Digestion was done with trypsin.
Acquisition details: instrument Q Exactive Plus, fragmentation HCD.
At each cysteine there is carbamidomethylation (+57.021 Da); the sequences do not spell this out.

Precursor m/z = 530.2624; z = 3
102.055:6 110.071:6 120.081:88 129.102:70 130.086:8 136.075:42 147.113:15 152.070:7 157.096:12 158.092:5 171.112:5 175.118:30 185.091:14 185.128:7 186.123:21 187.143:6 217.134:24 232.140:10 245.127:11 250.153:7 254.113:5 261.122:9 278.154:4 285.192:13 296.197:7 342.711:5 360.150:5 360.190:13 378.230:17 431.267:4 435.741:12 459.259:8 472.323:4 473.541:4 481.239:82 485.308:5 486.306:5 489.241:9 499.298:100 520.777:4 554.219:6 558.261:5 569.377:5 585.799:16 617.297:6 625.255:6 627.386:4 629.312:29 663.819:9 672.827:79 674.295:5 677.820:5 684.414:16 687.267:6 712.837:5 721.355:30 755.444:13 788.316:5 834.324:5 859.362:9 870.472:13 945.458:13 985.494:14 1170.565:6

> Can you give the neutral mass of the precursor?
1587.765 Da, found by subtracting 1.00728 from the m/z and multiplying the difference by 3.

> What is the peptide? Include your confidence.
{"FPSSNADDAGKPNIR": "very high"}

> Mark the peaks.
120.081 → immonium F
157.096 → internal-PS-CO
158.092 → y1-NH3
175.118 → y1
185.091 → internal-PS
186.123 → internal-GK
217.134 → a2
245.127 → b2
250.153 → y4 2+
342.711 → y6 2+
360.150 → internal-SSNA
378.230 → y7 2+
435.741 → y8 2+
481.239 → y14 3+
499.298 → y4
585.799 → y11 2+
627.386 → y5
629.312 → y12 2+
663.819 → y13-H2O 2+
672.827 → y13 2+
684.414 → y6
712.837 → y14-NH3 2+
721.355 → y14 2+
755.444 → y7
834.324 → b8
870.472 → y8
985.494 → y9